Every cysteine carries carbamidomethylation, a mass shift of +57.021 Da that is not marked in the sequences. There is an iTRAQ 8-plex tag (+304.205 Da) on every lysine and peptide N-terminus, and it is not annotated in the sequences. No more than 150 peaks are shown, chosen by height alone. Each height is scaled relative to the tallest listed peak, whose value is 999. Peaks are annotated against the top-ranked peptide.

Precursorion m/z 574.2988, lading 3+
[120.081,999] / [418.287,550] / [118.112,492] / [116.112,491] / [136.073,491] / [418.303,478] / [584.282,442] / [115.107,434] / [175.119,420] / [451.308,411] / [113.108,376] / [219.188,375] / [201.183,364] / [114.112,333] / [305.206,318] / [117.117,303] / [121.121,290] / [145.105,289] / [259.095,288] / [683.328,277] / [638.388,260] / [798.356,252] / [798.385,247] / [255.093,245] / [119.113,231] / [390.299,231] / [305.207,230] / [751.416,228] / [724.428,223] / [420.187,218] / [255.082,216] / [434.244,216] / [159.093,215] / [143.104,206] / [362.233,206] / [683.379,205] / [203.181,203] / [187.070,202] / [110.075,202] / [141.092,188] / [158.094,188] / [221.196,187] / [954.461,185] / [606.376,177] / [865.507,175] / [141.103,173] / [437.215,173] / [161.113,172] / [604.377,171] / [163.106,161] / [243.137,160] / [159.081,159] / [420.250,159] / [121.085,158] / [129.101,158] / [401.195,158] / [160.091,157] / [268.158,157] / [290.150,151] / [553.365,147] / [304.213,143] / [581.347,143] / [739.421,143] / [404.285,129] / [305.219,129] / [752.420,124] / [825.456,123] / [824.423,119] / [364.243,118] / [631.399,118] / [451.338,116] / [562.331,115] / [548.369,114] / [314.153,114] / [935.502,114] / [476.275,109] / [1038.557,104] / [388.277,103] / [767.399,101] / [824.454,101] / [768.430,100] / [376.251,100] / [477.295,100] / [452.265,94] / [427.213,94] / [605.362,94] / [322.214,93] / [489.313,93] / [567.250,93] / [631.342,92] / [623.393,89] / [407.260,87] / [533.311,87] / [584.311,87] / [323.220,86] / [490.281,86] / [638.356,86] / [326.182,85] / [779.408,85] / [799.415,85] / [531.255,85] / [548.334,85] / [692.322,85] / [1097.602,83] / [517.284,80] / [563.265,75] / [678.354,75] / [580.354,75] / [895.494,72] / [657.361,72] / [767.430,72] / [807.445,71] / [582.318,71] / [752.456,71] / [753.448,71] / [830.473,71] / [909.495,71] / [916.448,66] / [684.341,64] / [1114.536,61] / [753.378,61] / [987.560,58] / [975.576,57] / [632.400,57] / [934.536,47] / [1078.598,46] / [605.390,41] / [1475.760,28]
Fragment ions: 118.112 = reporter; 116.112 = reporter; 136.073 = immonium Y; 418.303 = b(1); 584.282 = y(4); 115.107 = reporter; 175.119 = y(1); 113.108 = reporter; 114.112 = reporter; 117.117 = reporter; 121.121 = reporter; 638.388 = b(3); 798.385 = y(6); 119.113 = reporter; 390.299 = a(1); 420.187 = y(3)-NH3; 158.094 = y(1)-NH3; 954.461 = y(8); 437.215 = y(3); 290.150 = y(2); 553.365 = a(2); 1038.557 = b(7); 824.454 = b(5); 567.250 = y(4)-NH3; 767.430 = b(4)
Proposed peptides:
- IYGEGVDVFFDR | 0.99
Elemental formula: C73[13C]7H117N18[15N]O23; Monoisotopic mass: 1719.8775 Da; Error: -1.7 ppm; Explained intensity: 31%; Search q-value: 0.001; Order taken from the database: Y2-G3

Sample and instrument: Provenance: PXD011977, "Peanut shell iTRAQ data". Taxon: Arachis hypogaea. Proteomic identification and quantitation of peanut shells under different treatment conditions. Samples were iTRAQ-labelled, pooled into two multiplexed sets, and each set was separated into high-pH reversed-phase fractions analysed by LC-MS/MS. The sample: run type: fraction series; material: shell; extract: high-pH reversed-phase peptide fraction; itraq channels: mixed treatment conditions. Proteolytic enzyme: trypsin. The data come from TripleTOF 5600.